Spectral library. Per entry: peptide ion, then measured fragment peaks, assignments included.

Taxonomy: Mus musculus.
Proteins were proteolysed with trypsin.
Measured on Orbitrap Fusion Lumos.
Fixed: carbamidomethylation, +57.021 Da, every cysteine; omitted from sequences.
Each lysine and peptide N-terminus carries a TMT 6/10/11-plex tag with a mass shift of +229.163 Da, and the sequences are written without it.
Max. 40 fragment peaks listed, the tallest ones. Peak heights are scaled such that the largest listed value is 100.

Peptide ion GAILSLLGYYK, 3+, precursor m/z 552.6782
120.08;12
136.08;77 "immonium Y"
176.16;4
183.11;5
193.10;14
230.17;61 "whole tag"
248.18;19
287.19;6 "b_1"
299.14;5
327.21;15
330.23;5 "a_2"
336.22;4
343.25;6
358.23;23 "b_2"
361.21;5
376.28;73 "y_1"
377.24;4
400.28;4
443.32;10 "a_3"
446.24;7
462.26;8
471.31;60 "b_3"
495.29;6
539.34;81 "y_2"
556.40;6 "a_4"
584.40;54 "b_4"
617.33;4
643.44;7 "a_5"
653.42;82 "b_5-H2O"
671.43;100 "b_5"
702.40;20 "y_3"
738.51;4
756.52;12 "a_6"
759.43;66 "y_4"
766.50;24 "b_6-H2O"
784.51;36 "b_6"
787.43;5
872.51;10 "y_5"
897.60;6 "b_7"
954.62;13 "b_8"
Assignment confidence: 99%